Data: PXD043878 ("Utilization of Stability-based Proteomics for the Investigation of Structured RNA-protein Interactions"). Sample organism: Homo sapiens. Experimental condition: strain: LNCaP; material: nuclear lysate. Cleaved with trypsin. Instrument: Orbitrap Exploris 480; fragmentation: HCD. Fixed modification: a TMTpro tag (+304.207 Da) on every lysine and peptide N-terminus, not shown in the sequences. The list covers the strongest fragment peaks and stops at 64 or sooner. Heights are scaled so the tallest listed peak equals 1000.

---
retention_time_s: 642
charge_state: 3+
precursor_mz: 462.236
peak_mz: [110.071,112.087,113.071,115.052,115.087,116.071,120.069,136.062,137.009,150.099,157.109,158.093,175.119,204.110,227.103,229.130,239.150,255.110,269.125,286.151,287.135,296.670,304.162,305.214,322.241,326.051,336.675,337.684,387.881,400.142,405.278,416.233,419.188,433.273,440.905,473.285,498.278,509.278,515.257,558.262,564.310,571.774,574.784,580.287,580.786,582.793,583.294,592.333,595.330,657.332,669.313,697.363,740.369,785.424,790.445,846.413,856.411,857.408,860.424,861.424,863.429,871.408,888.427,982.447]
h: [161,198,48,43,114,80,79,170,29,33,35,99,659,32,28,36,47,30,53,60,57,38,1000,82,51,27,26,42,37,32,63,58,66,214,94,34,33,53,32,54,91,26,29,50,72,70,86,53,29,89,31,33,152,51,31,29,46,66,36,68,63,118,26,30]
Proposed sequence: QMM(ox)VRDER
Reliability: 0.95
Next best: QM(ox)MVRDER, 0.05
PTMs: oxidation on M3; Molecular formula: C49[13C]7H98N16[15N]2O18S2; Share of listed intensity explained: 53%; From protein: Calumenin (CALU, O43852); Protein positions: 151-158; Taxon: Homo sapiens; Measured neutral mass: 1383.686 Da; Residues whose order the peaks leave open: V4-R5
Fragment matches under the best match:
mz,ion
112.087,imm(R-17)
157.109,y1-18
158.093,y1-17
175.119,y1
286.151,y2-18
287.135,y2-17
304.162,y2
305.214,tag ion
337.684,y5^2+
405.278,a1
419.188,y3
433.273,b1
440.905,prec-64^3+
558.262,y4-17
564.310,b2
657.332,y5-17